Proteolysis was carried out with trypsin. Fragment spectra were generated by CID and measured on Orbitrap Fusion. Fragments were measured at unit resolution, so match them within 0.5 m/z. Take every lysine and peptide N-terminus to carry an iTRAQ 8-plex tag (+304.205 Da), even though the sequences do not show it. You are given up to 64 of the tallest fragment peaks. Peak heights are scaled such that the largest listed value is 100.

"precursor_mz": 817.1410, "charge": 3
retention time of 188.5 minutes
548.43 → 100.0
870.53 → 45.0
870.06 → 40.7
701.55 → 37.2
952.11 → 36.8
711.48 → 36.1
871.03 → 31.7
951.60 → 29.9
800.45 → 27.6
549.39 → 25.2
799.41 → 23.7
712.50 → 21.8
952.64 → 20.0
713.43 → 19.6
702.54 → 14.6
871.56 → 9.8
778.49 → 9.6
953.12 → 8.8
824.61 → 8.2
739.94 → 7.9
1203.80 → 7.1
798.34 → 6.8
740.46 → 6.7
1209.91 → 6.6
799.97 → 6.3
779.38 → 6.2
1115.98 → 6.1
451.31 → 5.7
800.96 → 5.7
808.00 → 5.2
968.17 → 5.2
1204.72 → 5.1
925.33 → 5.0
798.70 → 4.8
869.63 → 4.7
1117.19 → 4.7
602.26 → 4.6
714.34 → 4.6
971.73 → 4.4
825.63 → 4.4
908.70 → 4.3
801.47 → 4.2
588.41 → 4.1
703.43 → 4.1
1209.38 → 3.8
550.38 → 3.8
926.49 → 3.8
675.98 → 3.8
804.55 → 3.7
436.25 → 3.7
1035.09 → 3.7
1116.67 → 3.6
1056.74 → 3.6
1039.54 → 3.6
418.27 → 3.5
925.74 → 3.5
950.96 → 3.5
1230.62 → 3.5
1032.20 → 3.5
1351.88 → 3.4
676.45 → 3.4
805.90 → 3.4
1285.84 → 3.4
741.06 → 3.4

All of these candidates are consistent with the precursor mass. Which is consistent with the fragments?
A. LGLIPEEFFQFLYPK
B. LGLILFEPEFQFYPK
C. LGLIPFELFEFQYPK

Choice A, LGLIPEEFFQFLYPK. A count of matched b and y ions gives 12 for A, 6 for B and 8 for C.

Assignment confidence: high
Ions assigned:
418.27: b1
451.31: y1
548.43: y2
549.39: y2 iso1
588.41: b3
675.98: b9(2+)
701.55: b4
702.54: b4 iso1
711.48: y3
712.50: y3 iso1
739.94: b10(2+)
798.70: b5
824.61: y4
825.63: y4 iso1
870.06: b12(2+)
951.60: b13(2+)
971.73: y5
1056.74: b7
1203.80: b8
1204.72: b8 iso1